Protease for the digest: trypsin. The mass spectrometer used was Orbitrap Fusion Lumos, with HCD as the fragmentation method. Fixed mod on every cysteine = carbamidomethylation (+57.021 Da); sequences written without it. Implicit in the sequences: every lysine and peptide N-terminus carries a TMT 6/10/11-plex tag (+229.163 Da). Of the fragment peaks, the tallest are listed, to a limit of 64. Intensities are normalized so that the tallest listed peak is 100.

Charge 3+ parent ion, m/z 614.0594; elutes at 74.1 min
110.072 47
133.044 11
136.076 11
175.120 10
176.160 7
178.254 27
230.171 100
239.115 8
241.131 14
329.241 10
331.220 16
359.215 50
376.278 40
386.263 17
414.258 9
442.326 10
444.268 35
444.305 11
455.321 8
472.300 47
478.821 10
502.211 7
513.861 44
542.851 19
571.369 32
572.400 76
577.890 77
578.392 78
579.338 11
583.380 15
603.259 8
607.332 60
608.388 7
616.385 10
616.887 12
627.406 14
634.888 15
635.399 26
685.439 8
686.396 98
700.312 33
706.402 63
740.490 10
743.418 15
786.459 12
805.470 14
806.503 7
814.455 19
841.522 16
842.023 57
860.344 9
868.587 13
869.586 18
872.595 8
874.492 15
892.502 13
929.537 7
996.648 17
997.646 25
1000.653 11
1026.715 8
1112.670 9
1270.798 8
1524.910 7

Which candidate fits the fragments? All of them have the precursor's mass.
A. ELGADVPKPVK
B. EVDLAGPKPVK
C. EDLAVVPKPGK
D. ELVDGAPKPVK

D (ELVDGAPKPVK). How many b and y ions match? 8 for A, 9 for B, 3 for C and 13 for D.

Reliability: 99%
Labelled peaks:
- 230.17: intact tag
- 686.40: b_4
- 578.39: y_7^2 isotope
- 577.89: y_7^2
- 572.40: y_3
- 359.22: b_1
- 472.30: b_2
- 513.86: y_5^2
- 376.28: y_1
- 571.37: b_3
- 635.40: y_8^2
- 814.46: b_6
- 331.22: a_1
- 634.89: b_8^2
- 743.42: b_5
- 583.38: internal GAPK
- 786.46: a_6
- 444.31: a_2
- 1026.72: y_5
- 608.39: precursor-NH3^3